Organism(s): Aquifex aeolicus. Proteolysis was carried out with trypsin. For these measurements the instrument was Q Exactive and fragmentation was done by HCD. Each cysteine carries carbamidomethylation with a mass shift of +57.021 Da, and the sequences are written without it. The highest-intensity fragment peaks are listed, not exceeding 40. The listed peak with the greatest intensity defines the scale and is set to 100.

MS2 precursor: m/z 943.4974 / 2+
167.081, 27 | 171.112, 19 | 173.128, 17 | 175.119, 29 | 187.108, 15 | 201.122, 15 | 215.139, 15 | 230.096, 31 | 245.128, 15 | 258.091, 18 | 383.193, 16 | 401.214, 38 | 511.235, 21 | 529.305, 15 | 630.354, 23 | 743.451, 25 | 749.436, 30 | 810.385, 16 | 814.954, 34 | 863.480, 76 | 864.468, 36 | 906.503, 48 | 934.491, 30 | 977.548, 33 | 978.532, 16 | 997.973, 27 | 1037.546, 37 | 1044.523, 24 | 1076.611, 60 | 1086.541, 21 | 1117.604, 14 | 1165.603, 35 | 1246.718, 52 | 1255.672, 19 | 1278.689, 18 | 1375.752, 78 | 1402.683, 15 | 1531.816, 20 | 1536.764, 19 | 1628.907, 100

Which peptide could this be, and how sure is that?
1) CPPGVEGIVIDVQVFTR (0.99)

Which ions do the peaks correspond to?
171.112 int GI
175.119 y1
230.096 a2
258.091 b2
383.193 int PGVE
511.235 b5
749.436 y6
810.385 b8
814.954 y15(2+)
863.480 y16(2+)
864.468 y7
934.491 precursor-H2O(2+)
977.548 y8
1076.611 y9
1246.718 y11
1375.752 y12
1628.907 y15